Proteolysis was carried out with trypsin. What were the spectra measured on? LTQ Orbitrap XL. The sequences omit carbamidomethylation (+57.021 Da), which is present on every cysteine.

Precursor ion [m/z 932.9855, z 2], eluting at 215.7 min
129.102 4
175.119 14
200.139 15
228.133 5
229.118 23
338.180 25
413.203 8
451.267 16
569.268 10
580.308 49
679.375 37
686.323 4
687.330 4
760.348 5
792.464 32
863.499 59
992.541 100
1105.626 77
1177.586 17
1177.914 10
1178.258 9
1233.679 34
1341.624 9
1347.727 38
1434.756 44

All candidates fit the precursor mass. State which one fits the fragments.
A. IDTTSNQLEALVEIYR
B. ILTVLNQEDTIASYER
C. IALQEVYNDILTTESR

Answer: A

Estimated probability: 99%
Annotation: 175.119: y1 | 229.118: b2 | 338.180: y2 | 413.203: b4-H2O | 451.267: y3 | 580.308: y4 | 679.375: y5 | 760.348: b7 | 792.464: y6 | 863.499: y7 | 992.541: y8 | 1105.626: y9 | 1233.679: y10 | 1347.727: y11 | 1434.756: y12